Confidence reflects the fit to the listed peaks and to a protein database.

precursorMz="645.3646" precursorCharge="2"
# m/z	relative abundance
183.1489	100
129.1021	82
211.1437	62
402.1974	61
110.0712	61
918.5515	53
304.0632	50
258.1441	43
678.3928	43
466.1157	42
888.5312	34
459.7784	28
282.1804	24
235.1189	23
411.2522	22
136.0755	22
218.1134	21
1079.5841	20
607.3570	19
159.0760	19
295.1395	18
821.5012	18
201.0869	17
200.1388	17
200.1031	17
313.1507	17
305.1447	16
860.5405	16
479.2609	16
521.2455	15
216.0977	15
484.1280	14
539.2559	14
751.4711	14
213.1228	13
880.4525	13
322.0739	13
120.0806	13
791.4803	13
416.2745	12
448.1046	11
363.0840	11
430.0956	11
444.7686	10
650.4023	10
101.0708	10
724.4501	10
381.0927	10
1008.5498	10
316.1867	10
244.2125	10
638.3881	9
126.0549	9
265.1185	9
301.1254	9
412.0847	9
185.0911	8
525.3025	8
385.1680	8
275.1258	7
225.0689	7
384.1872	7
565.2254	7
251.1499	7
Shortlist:
#1 PLAKDLLHPSQA: firm, 99%
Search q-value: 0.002
Source protein: 40S ribosomal protein S27 (LOC103510550, Q0PXY2)
Organism: Diaphorina citri
Neutral mass: 1288.715 Da
Order taken from the database: P1-L2, Q11-A12
Fragment ions: [(183.15, "a2"), (211.14, "b2"), (402.20, "y4"), (110.07, "Imm-H"), (888.53, "b8"), (282.18, "b3"), (218.11, "y2"), (1079.58, "y10"), (295.14, "int PSQ-18"), (201.09, "y2-17"), (200.10, "y2-18"), (313.15, "int PSQ"), (305.14, "y3"), (860.54, "a8"), (479.26, "int DLLH"), (521.25, "y5-18"), (539.26, "y5"), (751.47, "b7"), (880.45, "y8"), (444.77, "b8^2"), (101.07, "Imm-Q"), (1008.55, "y9"), (638.39, "b6"), (525.30, "b5"), (385.17, "y4-17"), (384.19, "y4-18")]

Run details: The sample was prepared from Diaphorina citri. Sample preparation did not include digestion with a protease. Acquired on Orbitrap Fusion Lumos.